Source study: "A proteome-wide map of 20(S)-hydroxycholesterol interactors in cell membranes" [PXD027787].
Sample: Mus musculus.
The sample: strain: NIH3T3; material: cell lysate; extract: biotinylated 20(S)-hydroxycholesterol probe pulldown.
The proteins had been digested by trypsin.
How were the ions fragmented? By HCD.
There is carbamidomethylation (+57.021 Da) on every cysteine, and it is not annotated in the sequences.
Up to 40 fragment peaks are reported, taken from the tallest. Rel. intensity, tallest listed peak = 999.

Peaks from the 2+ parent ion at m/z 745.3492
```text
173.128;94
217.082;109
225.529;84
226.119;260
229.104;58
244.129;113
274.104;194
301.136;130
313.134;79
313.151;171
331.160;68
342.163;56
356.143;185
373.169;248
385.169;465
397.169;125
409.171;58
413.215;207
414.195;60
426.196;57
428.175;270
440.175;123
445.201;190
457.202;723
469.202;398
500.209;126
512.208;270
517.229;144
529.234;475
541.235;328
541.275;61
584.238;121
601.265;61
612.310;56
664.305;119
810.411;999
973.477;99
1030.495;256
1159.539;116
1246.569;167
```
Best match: [Carbamyl]-SLSEGYPTAQHEK
P(correct): 0.90
Modifications: carbamylation on the N-terminus
Monoisotopic mass: 1488.6845 Da
Taxon: Mus musculus
Neutral mass: 1488.684 Da
Peaks accounted for: 226.119 (b2-H2O), 244.129 (b2), 274.104 (SEG internal), 313.151 (b3-H2O), 331.160 (b3), 413.215 (y3), 517.229 (b5), 541.275 (y4), 612.310 (y5), 664.305 (PTAQHE internal), 810.411 (y7), 973.477 (y8), 1030.495 (y9), 1159.539 (y10), 1246.569 (y11)